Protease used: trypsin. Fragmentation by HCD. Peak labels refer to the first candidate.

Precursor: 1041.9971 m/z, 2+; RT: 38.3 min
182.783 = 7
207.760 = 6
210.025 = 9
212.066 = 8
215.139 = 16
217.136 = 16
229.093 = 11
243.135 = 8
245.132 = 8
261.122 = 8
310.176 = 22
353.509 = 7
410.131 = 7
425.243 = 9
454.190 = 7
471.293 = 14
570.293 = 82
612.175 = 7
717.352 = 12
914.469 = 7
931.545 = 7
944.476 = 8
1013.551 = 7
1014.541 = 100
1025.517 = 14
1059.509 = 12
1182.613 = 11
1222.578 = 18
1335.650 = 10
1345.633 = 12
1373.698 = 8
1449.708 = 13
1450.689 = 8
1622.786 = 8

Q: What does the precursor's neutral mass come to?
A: 2081.980 Da, from (m/z − 1.00728) × 2.

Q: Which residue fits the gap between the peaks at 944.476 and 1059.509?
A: Delta = 115.033; match: aspartate (D) (residue mass 115.027).

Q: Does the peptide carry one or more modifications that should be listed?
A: None.

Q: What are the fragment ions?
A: y2 (310.176); y4 (570.293); y5 (717.352); y7 (944.476); y8 (1059.509); y9 (1222.578); y10 (1335.650); y11 (1449.708); b2 (243.135); b4-NH3 (454.190); a2 (215.139); NN internal (229.093); PY internal (261.122)

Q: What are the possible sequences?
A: LENNYNIYDNLFPYYK (prob. 0.99)

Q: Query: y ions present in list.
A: y2, y4, y5, y7, y8, y9, y10 and y11.

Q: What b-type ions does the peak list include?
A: b2.

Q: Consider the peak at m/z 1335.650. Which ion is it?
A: For m/z 1335.650, the assignment is y10: the last 10 residues (IYDNLFPYYK), charge 1+.

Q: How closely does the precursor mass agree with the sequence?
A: Against the calculated m/z of 1041.9940, the error is +3.0 ppm.